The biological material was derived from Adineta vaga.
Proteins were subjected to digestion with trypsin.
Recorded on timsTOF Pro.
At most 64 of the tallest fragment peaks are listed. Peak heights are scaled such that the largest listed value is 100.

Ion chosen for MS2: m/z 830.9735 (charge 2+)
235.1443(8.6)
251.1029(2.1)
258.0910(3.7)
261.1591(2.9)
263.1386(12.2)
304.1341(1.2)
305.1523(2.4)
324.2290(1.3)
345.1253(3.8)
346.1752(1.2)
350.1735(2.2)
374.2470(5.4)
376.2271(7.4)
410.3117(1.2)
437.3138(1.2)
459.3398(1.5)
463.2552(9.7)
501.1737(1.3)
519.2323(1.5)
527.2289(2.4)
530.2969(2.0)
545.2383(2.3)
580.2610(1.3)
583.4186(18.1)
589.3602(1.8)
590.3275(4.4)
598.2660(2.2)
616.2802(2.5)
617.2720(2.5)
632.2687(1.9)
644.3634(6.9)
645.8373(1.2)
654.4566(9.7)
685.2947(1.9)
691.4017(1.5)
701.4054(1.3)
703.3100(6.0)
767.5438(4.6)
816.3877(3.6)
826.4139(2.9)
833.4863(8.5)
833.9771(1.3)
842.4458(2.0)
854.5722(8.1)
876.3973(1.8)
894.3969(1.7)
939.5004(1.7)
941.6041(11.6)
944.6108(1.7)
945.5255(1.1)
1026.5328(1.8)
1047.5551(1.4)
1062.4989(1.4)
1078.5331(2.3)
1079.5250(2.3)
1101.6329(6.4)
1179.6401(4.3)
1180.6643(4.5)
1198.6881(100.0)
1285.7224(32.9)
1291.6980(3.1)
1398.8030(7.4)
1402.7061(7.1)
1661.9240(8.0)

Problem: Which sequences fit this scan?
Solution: YVISPC[Carbamidomethyl]SSIAPILIK
Confidence: 99%

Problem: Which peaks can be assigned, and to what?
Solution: a2 (235.1443), internal-PC[Carbamidomethyl] (258.0910), b2 (263.1386), internal-PIL (324.2290), internal-SPC[Carbamidomethyl] (345.1253), b3 (376.2271), internal-PILI (437.3138), b4 (463.2552), internal-PC[Carbamidomethyl]SSI (545.2383), y5 (583.4186), internal-PC[Carbamidomethyl]SSIA (616.2802), y6 (654.4566), y7 (767.5438), y8 (854.5722), b8-H2O (876.3973), b8 (894.3969), y9 (941.6041), b10 (1078.5331), y10 (1101.6329), y11 (1198.6881), y12 (1285.7224), y13 (1398.8030)